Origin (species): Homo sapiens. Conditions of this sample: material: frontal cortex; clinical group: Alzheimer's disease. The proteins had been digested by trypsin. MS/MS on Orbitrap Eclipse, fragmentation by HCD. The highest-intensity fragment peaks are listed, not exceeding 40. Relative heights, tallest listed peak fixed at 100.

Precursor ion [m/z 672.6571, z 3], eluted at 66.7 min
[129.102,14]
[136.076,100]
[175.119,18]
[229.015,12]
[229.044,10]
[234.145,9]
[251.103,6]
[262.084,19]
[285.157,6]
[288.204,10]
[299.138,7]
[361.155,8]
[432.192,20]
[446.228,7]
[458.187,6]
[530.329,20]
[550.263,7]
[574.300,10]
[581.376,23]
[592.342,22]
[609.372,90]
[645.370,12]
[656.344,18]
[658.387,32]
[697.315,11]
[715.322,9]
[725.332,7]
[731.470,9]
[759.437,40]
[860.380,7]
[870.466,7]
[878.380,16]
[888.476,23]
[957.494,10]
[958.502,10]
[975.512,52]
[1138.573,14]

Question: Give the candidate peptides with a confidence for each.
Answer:
#1 EKNDVEYYSETQELLR, probability 0.99

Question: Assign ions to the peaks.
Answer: 136.08 is imm. Y | 175.12 is y1 | 251.10 is int YS | 288.20 is y2 | 458.19 is int NDVE | 530.33 is y4 | 658.39 is y5 | 697.32 is b6-H2O | 715.32 is b6 | 759.44 is y6 | 860.38 is b7-H2O | 870.47 is y7-H2O | 878.38 is b7 | 888.48 is y7 | 957.49 is y8-H2O | 958.50 is y8-H2O M+1 | 975.51 is y8 | 1138.57 is y9

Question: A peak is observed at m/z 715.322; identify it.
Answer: What appears at m/z 715.322 is b6, namely the first 6 residues (EKNDVE), charge 1+.

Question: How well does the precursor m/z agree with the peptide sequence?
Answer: Error in ppm: +0.5 (calculated m/z 672.6567).